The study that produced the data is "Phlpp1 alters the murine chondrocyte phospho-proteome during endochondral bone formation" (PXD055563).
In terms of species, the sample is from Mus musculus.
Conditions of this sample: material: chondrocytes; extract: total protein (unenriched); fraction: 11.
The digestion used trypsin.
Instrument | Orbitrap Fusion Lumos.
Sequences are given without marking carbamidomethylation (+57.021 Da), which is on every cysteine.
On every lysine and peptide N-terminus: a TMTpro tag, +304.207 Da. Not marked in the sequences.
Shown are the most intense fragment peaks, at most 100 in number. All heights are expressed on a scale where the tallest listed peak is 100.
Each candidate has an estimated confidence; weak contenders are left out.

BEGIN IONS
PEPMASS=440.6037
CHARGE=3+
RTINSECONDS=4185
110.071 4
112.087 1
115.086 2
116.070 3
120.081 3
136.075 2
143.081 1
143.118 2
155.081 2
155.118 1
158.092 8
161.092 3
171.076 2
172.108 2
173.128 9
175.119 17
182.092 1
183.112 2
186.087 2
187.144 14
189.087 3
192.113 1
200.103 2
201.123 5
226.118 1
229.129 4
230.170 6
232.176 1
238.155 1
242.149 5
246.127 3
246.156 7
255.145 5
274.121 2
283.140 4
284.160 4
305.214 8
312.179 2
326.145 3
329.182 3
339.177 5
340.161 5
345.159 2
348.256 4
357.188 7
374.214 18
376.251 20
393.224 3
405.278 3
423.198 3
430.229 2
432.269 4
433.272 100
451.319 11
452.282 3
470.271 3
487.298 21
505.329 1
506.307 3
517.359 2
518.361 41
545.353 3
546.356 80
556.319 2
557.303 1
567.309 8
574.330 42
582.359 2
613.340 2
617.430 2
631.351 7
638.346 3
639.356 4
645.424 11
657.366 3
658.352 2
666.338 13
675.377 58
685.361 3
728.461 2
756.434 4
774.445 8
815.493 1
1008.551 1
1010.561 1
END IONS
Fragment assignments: 175.119 is y1 +R; 246.156 is y2 +A; 374.214 is y3 +Q; 487.298 is y4 +L; 574.330 is y5 +S; 675.377 is y6 +T; 774.445 is y7 +V; 376.251 is b1 +A; 433.272 is b2 +G; 546.356 is b3 +I; 645.424 is b4 +V; 158.092 is y1-NH3; 229.129 is y2-NH3; 357.188 is y3-NH3; 470.271 is y4-NH3; 556.319 is y5-H2O; 557.303 is y5-NH3; 657.366 is y6-H2O; 658.352 is y6-NH3; 756.434 is y7-H2O; 728.461 is b5-H2O; 815.493 is b6-H2O; 348.256 is a1; 405.278 is a2; 518.361 is a3; 617.430 is a4; 161.092 is int TS-CO; 171.076 is int TS-H2O; 172.108 is int QA-CO; 173.128 is int VT-CO; 183.112 is int VT-H2O; 189.087 is int TS; 200.103 is int QA; 201.123 is int VT; 242.149 is int LQ; 329.182 is int SLQ; 430.229 is int TSLQ; 112.087 is immonium R-NH3; 305.214 is whole tag
Candidate: AGIVTSLQAR
Estimated confidence: 0.99
Formula: C51[13C]7H103N15[15N]2O17
Theoretical neutral mass: 1318.7893 Da
Mass error: -0.1 ppm
Explained intensity: 76%
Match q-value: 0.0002
Organism: Mus musculus